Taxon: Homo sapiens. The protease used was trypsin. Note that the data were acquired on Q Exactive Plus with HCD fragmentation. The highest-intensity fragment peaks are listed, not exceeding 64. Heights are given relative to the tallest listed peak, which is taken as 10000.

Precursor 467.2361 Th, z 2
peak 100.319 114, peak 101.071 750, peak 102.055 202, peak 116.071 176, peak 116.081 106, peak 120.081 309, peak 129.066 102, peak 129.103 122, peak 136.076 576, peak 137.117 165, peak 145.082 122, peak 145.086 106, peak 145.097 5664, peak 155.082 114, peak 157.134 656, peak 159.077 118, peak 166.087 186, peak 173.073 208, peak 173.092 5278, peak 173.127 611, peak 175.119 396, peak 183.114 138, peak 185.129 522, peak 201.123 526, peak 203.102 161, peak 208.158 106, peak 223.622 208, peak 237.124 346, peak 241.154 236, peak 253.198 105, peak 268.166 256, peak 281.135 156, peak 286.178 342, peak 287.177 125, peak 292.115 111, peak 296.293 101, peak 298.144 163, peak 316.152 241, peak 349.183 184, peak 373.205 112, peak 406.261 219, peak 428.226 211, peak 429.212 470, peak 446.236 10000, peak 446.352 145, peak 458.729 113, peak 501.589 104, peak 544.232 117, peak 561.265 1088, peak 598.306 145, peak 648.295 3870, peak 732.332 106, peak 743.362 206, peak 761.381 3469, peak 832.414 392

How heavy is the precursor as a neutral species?
M = (m/z − 1.00728) × 2 = 932.458 Da.

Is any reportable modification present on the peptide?
None.

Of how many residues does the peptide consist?
Residues: 9.

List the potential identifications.
1. TALSDPSSR [0.99]

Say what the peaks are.
446.236 (y4), 145.097 (a2), 173.092 (b2), 648.295 (y6), 761.381 (y7), 561.265 (y5), 157.134 (internal-AL-CO), 173.127 (internal-LS-CO), 201.123 (internal-LS), 185.129 (internal-AL), 429.212 (y4-NH3), 175.119 (y1), 832.414 (y8), 286.178 (b3), 268.166 (b3-H2O), 316.152 (internal-LSD), 428.226 (y4-H2O), 223.622 (y4++), 743.362 (y7-H2O), 349.183 (y3), 281.135 (y5++), 183.114 (internal-LS-H2O), 544.232 (y5-NH3), 155.082 (b2-H2O), 458.729 (parent-NH3++), 373.205 (b4)

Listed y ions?
y1, y3, y4, y5, y6, y7 and y8.

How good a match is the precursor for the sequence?
Compared with the calculated m/z (467.2354), the error amounts to +1.4 ppm.

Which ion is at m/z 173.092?
The peak at m/z 173.092 is the ion b2, which here means the first 2 residues (TA), charge 1+.

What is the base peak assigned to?
m/z 446.236 is identified as y4, representing the last 4 residues (PSSR), charge 1+.